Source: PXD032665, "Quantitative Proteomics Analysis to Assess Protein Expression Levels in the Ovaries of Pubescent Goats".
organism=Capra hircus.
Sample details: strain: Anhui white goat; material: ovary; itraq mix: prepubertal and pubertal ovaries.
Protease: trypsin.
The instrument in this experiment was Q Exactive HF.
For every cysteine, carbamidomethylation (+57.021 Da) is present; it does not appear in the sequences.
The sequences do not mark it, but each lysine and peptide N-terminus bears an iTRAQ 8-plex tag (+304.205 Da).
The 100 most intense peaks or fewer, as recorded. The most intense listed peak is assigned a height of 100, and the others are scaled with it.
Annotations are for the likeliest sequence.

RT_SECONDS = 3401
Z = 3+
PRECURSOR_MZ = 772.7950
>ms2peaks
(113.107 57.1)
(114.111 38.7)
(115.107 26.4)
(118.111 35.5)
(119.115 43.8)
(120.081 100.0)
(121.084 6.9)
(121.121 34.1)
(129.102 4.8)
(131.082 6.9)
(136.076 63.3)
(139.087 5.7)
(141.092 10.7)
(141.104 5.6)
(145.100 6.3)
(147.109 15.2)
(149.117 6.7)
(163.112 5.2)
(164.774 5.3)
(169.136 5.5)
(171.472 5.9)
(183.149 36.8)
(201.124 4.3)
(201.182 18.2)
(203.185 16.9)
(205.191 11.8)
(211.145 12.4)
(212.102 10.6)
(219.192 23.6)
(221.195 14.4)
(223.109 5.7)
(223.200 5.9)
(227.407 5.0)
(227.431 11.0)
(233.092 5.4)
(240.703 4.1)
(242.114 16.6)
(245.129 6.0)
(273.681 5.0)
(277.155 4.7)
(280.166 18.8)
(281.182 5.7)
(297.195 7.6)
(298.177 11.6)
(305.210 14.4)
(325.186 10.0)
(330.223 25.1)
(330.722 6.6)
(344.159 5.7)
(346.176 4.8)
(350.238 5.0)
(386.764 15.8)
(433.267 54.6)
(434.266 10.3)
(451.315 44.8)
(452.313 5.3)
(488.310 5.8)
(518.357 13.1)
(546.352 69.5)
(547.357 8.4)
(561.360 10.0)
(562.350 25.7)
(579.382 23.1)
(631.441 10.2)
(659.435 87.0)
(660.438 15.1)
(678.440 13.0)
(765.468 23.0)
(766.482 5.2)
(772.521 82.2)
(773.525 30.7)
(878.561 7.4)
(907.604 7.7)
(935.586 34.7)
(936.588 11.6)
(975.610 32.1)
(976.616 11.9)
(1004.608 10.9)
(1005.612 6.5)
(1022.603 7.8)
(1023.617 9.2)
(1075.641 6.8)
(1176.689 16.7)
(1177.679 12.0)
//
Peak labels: 113.107 reporter ion, 114.111 reporter ion, 115.107 reporter ion, 118.111 reporter ion, 119.115 reporter ion, 121.121 reporter ion, 136.076 Y immonium, 183.149 PL-CO internal, 201.124 LS internal, 211.145 PL internal, 245.129 FP internal, 277.155 LY internal, 280.166 PLS-H2O internal, 298.177 PLS internal, 305.210 cleaved tag, 346.176 TFP internal, 433.267 b1, 451.315 y1, 488.310 y6(2+), 518.357 a2, 546.352 b2, 547.357 b2 iso1, 561.360 y2-H2O, 562.350 y2-NH3, 579.382 y2, 631.441 a3, 659.435 b3, 660.438 b3 iso1, 678.440 y3, 765.468 y4, 878.561 y5, 935.586 b5, 936.588 b5 iso1, 975.610 y6, 976.616 y6 iso1, 1004.608 b6-H2O, 1005.612 b6-H2O iso1, 1022.603 b6, 1075.641 b7-H2O, 1176.689 b8-H2O
Peptide call: QILLYSATFPLSVQK [0.99]
Modified residues: only the fixed ones
Molecular formula: C95[13C]14H178N24[15N]2O28
Calculated mass: 2315.3714 Da
Mass error: -3.6 ppm
Matched intensity: 62%
Protein match: Probable ATP-dependent RNA helicase DDX6 (DDX6, A0A452G600)
Residues: 272-286
Precursor neutral mass: 2315.363 Da
Order not shown by the fragments: L4-Y5, A7-F9